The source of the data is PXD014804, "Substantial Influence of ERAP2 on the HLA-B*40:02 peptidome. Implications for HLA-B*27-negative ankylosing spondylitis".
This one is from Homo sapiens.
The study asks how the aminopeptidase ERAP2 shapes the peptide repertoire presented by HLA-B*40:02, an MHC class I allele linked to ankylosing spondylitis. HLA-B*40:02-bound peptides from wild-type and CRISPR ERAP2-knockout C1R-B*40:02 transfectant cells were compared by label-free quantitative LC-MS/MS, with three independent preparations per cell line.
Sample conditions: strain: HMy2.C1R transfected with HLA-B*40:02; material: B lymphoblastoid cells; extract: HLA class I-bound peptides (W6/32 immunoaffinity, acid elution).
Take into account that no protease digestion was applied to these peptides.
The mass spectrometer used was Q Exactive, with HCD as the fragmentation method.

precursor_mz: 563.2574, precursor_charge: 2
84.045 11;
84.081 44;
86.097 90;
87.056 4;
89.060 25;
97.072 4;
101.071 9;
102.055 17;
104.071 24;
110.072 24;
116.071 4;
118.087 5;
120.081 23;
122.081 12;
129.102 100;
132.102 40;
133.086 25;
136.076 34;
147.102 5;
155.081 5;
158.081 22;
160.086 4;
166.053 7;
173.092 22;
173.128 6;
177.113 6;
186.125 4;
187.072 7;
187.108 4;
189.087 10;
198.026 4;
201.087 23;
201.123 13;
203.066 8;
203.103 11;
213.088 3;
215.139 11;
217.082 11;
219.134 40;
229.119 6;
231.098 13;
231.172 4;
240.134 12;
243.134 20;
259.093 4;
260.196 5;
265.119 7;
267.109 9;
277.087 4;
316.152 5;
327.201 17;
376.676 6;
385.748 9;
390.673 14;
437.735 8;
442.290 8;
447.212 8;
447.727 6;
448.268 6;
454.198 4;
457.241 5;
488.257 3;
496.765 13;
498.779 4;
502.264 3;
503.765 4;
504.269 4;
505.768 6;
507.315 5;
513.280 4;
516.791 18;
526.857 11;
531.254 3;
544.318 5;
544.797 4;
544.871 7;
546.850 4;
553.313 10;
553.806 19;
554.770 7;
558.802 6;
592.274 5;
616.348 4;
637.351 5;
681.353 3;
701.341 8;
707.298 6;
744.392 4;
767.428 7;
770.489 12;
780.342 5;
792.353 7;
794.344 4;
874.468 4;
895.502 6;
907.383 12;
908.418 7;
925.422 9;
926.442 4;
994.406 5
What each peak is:
132.10	y1 +L
219.13	y2 +S
925.42	y8
201.09	b2 +AE
457.24	b4 +KQ
792.35	b7 +DGY
907.38	b8 +D
454.20	b8^2
994.41	b9 +S
201.12	y2-18
316.15	y3-18
173.09	a2
84.05	Imm-E-18
84.08	Imm-K-17
86.10	Imm-L/I
101.07	Imm-Q
102.06	Imm-E
136.08	Imm-Y
Candidates, best first:
* AEKQDGYDSL (prob. 99%)
Formula: C47H72N12O20
Share of listed intensity explained: 34%
Order not shown by the fragments: A1-E2, K3-Q4, D5-Y7